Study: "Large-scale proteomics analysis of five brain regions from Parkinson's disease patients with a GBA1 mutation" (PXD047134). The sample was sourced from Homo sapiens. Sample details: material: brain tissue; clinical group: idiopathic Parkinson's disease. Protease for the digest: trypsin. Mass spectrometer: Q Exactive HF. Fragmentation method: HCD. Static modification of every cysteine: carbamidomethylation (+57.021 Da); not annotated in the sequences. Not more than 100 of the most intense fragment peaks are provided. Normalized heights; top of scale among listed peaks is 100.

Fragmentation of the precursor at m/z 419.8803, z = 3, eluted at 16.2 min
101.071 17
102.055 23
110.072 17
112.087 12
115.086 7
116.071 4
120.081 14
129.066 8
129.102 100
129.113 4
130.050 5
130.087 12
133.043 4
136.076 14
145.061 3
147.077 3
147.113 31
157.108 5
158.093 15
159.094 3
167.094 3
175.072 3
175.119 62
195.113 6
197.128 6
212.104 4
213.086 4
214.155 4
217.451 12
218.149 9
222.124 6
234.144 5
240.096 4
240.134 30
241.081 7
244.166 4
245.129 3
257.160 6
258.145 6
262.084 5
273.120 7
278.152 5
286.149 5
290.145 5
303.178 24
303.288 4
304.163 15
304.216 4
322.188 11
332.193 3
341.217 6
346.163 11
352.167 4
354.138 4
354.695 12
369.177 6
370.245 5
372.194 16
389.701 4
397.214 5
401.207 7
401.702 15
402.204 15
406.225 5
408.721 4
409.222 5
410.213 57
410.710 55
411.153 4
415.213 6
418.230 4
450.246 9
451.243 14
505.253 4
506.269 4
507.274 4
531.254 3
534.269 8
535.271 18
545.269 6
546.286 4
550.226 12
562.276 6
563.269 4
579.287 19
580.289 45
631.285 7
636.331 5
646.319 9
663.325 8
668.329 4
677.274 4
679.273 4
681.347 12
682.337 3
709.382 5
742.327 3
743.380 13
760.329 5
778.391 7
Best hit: KQIQESEHMK
Estimated probability: 90%
Mods: none | Error: +0.6 ppm | Bond coverage: 7 of 9 | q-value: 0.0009 | Precursor neutral mass: 1256.619 Da
Labelled peaks: y1 147.113, y2 278.152, y3 415.213, y5 631.285, y6 760.329, b2 257.160, b3 370.245, y1-H2O 129.102, y1-NH3 130.087, b2-NH3 240.134, b2-H2O^2+ 120.081, Imm-Q 101.071, Imm-E 102.055, Imm-H 110.072